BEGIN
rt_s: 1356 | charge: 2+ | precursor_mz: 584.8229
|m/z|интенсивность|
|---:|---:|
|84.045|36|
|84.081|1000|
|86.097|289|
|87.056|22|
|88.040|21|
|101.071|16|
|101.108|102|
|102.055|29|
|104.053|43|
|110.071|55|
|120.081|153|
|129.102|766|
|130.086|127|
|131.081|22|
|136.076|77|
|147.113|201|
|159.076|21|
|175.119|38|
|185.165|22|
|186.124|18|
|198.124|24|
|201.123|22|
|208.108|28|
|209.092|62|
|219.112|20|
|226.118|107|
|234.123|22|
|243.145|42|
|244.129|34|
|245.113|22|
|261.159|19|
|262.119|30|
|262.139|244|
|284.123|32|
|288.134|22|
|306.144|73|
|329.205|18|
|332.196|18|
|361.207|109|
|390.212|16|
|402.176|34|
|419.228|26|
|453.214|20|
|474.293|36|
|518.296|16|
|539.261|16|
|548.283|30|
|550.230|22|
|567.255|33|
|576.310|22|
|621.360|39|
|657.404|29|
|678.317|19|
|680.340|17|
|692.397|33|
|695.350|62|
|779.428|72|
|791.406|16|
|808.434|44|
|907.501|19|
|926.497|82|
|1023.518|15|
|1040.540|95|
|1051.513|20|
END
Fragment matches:
- y1, 147.11
- y2, 262.14
- y3, 361.21
- y4, 474.29
- y5, 621.36
- y6, 692.40
- y7, 779.43
- y8, 926.50
- y9, 1040.54
- b2, 243.15
- b3, 390.21
- b5, 548.28
- b6, 695.35
- b7, 808.43
- b8, 907.50
- y1-H2O, 129.10
- y1-NH3, 130.09
- y2-H2O, 244.13
- y2-NH3, 245.11
- y9-NH3, 1023.52
- b2-NH3, 226.12
- b6-NH3, 678.32
- b7-NH3, 791.41
- a1, 101.11
- precursor-NH3(2+), 576.31
- SA-CO internal, 131.08
- SA internal, 159.08
- AF internal, 219.11
- NF-CO internal, 234.12
- FI internal, 261.16
- NF internal, 262.12
- FSA-H2O internal, 288.13
- FSA internal, 306.14
- AFI internal, 332.20
- SAFI internal, 419.23
- FSAF internal, 453.21
- Imm-K-NH3, 84.08
- Imm-L/I, 86.10
- Imm-N, 87.06
- Imm-D, 88.04
- Imm-F, 120.08
Rank 1: KNFSAFIVDK
Certainty: almost certain
Error: +2.1 ppm
Explained intensity: 85%
Cleavages seen: 9 of 9
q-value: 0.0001

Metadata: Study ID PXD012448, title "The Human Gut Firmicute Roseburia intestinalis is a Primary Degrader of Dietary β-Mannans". The sample was taken from Roseburia intestinalis L1-82. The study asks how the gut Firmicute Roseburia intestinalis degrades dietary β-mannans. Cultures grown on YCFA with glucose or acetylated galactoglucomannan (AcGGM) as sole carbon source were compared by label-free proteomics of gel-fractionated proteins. The sample: strain: L1-82; genome: PRJNA30005; medium: YCFA with 0.5% glucose; time: mid-exponential phase. Proteins were proteolysed with trypsin. Fragmentation by HCD; spectra measured on Q Exactive.